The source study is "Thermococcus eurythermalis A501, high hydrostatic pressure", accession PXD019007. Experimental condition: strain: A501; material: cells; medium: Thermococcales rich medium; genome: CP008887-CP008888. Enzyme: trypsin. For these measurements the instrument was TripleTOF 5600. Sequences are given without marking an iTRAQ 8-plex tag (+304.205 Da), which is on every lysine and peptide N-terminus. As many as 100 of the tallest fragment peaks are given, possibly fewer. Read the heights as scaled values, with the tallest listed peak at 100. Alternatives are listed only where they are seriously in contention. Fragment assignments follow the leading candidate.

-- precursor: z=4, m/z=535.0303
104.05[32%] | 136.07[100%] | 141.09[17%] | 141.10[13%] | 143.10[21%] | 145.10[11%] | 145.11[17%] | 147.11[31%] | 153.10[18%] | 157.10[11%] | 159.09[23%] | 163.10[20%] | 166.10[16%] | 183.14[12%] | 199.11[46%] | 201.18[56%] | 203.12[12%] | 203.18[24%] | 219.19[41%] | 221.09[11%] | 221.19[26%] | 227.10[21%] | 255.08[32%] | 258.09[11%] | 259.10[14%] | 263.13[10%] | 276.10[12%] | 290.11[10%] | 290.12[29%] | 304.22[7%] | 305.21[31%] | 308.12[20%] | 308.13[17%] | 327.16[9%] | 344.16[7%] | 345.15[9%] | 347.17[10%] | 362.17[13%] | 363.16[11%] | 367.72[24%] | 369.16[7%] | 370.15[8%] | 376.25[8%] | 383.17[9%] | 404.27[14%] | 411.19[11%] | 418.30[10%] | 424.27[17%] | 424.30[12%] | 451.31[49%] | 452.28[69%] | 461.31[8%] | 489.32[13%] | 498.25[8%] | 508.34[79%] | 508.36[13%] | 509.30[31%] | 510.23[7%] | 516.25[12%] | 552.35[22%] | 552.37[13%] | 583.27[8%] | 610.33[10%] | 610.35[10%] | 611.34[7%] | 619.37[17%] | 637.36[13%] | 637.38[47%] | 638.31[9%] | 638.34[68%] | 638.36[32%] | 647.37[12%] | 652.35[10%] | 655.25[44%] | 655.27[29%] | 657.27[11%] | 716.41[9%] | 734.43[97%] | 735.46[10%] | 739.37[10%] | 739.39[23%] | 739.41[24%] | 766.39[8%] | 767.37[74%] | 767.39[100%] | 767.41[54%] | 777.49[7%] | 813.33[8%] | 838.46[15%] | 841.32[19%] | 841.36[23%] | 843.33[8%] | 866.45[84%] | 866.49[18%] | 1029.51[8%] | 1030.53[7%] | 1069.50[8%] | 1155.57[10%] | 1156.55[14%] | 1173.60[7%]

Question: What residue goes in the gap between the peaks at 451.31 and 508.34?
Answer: The gap comes to 57.03. The residue that fits is glycine (G), residue mass 57.02.

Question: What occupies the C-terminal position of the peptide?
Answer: Lysine, i.e. K.

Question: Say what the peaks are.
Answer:
451.31: y1
508.34: y2
637.38: y3
734.43: y4
367.72: y4(2+)
452.28: b1
509.30: b2
638.34: b3
767.39: b4
866.45: b5
1029.51: b6
619.37: y3-H2O
716.41: y4-H2O
1155.57: b8-H2O
610.35: a3
739.39: a4
276.10: int(GSM)
104.05: imm. M
136.07: imm. Y
305.21: whole tag

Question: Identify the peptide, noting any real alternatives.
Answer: FGEEVYGSMVPEGK
Match confidence: 99%